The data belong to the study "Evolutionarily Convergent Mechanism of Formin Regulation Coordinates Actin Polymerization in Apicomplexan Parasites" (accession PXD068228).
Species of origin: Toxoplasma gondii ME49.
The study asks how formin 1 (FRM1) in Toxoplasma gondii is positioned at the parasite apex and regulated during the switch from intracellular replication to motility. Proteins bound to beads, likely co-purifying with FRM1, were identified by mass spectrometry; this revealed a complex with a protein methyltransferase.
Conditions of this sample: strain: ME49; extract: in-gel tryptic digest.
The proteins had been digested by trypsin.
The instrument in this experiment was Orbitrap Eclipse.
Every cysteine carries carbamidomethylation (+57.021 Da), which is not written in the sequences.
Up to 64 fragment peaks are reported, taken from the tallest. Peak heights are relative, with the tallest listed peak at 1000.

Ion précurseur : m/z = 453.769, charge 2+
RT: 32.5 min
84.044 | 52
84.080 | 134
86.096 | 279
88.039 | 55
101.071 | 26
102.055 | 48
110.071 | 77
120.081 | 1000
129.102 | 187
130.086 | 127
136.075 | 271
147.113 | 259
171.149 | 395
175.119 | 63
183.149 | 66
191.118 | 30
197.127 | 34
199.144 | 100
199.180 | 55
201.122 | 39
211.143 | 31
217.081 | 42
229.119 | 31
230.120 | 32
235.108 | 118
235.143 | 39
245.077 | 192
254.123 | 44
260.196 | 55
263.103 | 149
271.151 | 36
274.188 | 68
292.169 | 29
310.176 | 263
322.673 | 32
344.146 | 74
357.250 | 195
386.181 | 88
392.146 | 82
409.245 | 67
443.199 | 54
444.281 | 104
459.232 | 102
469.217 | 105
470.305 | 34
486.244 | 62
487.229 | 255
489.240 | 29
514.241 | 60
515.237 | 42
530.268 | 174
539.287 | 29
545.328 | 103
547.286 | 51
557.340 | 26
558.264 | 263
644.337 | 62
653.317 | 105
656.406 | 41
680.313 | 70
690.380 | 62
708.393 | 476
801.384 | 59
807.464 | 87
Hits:
* VVYTSPIK: near certain
Elemental formula: C43H71N9O12
Share of listed intensity explained: 38%
Observed mass: 905.523 Da
Residues whose order the peaks leave open: none
Interpreted peaks: 84.080 = imm. K-NH3; 86.096 = imm. L/I; 129.102 = y1-H2O; 130.086 = y1-NH3; 136.075 = imm. Y; 147.113 = y1; 171.149 = a2; 199.144 = b2; 260.196 = y2; 357.250 = y3; 444.281 = y4; 545.328 = y5; 690.380 = y6-H2O; 708.393 = y6; 807.464 = y7
Probably co-isolated: NRDTAFDEVYK, charge 3, m/z 453.22; its peaks: 271.151 = b2; 310.176 = y2; 386.181 = b3; 409.245 = y3; 487.229 = b4; 558.264 = b5; 653.317 = y5